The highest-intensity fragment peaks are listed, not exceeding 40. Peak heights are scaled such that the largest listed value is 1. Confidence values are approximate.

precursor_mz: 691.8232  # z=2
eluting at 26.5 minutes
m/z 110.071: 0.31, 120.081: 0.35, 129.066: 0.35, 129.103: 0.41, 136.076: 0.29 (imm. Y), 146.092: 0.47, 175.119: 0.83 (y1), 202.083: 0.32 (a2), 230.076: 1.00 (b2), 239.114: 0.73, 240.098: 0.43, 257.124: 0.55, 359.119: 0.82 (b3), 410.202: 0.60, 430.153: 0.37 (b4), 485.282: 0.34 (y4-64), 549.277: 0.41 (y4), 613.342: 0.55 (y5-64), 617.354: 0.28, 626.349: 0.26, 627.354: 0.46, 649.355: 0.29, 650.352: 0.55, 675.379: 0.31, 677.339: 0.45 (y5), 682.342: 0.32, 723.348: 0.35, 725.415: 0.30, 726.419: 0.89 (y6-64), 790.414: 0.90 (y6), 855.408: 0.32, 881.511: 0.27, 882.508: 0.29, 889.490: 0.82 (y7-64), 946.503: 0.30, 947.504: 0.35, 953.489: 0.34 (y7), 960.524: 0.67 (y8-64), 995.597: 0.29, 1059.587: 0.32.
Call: NDEAYLQQVM[+15.9949]R [high]
Mods: oxidation on M10; Monoisotopic mass: 1381.6296 Da; Error: +1.6 ppm; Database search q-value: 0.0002; Precursor neutral mass: 1381.632 Da; Residues whose order the peaks leave open: N1-D2, Q8-M10

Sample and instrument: The peptides result from digestion with trypsin. Fragmentation by HCD; spectra measured on Q Exactive.